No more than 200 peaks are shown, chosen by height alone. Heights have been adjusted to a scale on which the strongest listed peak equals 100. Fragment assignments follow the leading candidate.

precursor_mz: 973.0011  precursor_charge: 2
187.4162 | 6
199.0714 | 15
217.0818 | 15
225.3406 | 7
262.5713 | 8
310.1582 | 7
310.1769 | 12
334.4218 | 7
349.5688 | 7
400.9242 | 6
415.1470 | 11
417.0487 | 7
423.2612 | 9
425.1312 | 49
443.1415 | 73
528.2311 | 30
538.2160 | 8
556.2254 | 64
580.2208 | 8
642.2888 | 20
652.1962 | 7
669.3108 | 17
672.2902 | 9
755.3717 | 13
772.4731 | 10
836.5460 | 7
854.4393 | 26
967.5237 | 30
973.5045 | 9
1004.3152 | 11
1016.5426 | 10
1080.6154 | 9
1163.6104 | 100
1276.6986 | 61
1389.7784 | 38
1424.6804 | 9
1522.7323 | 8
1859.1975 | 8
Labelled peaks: 310.1769 y2, 423.2612 y3, 772.4731 y6, 1016.5426 y8, 1163.6104 y9, 1276.6986 y10, 1389.7784 y11, 443.1415 b4, 556.2254 b5, 669.3108 b6, 1522.7323 b13, 425.1312 b4-H2O, 538.2160 b5-H2O, 199.0714 a2, 415.1470 a4, 528.2311 a5, 217.0818 int SE
Best candidate: (pyro)-QDSEILIFEDHLVLYK
Confidence: near certain, 99%
PTMs: cyclisation to pyroglutamate on the N-terminus
Error: -0.2 ppm
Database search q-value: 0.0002
Species: Saccharomyces cerevisiae
Neutral mass: 1943.988 Da

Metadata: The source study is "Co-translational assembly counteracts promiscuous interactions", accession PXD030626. The specimen is from Saccharomyces cerevisiae. Recorded for this sample: material: affinity pull-down eluate. The enzyme used for digestion was trypsin. For these measurements the instrument was Orbitrap Fusion Lumos. The software merged each recognised isotope cluster into one peak at charge 1.